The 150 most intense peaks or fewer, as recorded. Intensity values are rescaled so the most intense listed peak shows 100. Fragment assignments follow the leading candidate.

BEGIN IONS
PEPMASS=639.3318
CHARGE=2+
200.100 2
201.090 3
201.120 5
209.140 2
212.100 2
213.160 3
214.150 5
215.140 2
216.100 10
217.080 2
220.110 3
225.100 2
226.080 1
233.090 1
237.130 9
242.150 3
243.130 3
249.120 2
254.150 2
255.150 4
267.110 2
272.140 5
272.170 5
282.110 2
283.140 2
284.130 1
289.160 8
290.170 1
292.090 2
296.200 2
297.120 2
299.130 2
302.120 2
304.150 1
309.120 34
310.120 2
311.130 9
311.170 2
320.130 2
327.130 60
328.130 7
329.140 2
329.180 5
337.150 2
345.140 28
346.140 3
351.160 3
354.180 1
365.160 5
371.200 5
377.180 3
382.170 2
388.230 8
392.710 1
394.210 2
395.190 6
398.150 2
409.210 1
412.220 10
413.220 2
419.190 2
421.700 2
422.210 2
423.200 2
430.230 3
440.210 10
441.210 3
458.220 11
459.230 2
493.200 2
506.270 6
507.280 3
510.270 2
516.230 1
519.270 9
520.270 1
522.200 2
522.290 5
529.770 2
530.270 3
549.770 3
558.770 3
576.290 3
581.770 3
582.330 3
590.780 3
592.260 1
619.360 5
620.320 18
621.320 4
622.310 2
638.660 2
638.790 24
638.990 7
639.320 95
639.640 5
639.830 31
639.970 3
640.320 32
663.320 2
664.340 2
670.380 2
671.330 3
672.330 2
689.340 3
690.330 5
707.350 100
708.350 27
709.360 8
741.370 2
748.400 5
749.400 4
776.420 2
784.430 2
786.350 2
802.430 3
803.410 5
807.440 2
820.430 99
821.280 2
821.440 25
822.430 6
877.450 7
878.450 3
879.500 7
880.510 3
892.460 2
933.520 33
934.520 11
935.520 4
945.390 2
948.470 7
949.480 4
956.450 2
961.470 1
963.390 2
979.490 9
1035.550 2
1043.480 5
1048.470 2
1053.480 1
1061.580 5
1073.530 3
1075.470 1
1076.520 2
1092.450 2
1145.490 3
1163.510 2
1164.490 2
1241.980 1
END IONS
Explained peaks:
m/z 289.160: y2+ +NR
m/z 388.230: y3+ +V
m/z 519.270: y4+ +M
m/z 620.320: y5+ +T
m/z 707.350: y6+ +S
m/z 354.180: y6++
m/z 820.430: y7+ +I
m/z 933.520: y8+ +I
m/z 1061.580: y9+ +Q
m/z 217.080: b2+ +ES
m/z 345.140: b3+ +Q
m/z 458.220: b4+ +I
m/z 272.140: y2-NH3+
m/z 371.200: y3-NH3+
m/z 689.340: y6-H2O+
m/z 690.330: y6-NH3+
m/z 802.430: y7-H2O+
m/z 803.410: y7-NH3+
m/z 522.290: y9-H2O++
m/z 327.130: b3-H2O+
m/z 440.210: b4-H2O+
m/z 741.370: b7-H2O+
m/z 430.230: a4+
m/z 242.150: internal QI
m/z 311.170: internal SQI-H2O
m/z 329.180: internal SQI
m/z 328.130: b3-H2O+ 13C
m/z 346.140: b3+ 13C
m/z 441.210: b4-H2O+ 13C
m/z 520.270: y4+ 13C
m/z 621.320: y5+ 13C
m/z 708.350: y6+ 13C
m/z 709.360: y6+ 13C2
m/z 821.440: y7+ 13C
m/z 934.520: y8+ 13C
m/z 935.520: y8+ 13C2
Rank 1: ESQIISTMVNR [99%]
Modified residues: none
Monoisotopic mass: 1276.6445 Da
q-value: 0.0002
Protein match: NADPH-dependent 3-keto-steroid reductase Hsd3b5 (Hsd3b5, P27364)
Species: Rattus norvegicus
Neutral mass: 1276.649 Da
Specificity: one end was not made by the enzyme
Stretches of unproven order: E1-S2, N10-R11

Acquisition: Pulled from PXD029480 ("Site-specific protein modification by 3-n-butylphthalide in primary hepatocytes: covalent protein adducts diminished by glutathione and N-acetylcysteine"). Taxon: Rattus norvegicus. Proteolytic enzyme: trypsin. MS instrument: Q Exactive HF-X.